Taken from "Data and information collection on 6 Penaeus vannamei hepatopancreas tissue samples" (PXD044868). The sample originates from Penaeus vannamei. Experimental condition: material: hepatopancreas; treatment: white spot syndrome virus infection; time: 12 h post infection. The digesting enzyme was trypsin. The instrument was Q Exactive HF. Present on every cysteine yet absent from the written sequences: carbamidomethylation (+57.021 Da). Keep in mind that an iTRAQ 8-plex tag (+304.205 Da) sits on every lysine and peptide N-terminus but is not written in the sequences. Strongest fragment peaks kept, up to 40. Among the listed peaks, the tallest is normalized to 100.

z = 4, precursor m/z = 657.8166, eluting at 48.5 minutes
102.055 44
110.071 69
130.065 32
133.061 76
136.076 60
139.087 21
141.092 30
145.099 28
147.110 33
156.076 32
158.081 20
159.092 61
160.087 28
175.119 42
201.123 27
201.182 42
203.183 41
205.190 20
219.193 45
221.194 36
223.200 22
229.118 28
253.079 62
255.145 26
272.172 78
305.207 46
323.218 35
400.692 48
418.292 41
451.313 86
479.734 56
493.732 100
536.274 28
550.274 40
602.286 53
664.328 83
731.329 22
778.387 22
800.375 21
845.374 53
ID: DHENWILDLDEVNESNEPR 99%
Modifications: only the fixed ones
Error: -1.3 ppm
Share of listed intensity explained: 47%
Backbone bonds with an ion: 10 of 18
Species: Penaeus vannamei
Measured neutral mass: 2627.237 Da
Interpreted peaks:
102.055 44 imm E
110.071 69 imm H
130.065 32 ?
133.061 76 ?
136.076 60 ?
139.087 21 ?
141.092 30 ?
145.099 28 ?
147.110 33 ?
156.076 32 ?
158.081 20 ?
159.092 61 imm W
160.087 28 ?
175.119 42 y1
201.123 27 LD-CO internal
201.182 42 ?
203.183 41 ?
205.190 20 ?
219.193 45 ?
221.194 36 ?
223.200 22 ?
229.118 28 LD internal
253.079 62 ?
255.145 26 y2-NH3
272.172 78 y2
305.207 46 ?
323.218 35 ?
400.692 48 b4^2
418.292 41 ?
451.313 86 ?
479.734 56 ?
493.732 100 b5^2
536.274 28 ?
550.274 40 b6^2
602.286 53 y5
664.328 83 b8^2
731.329 22 y6
778.387 22 b10^2
800.375 21 b4
845.374 53 y7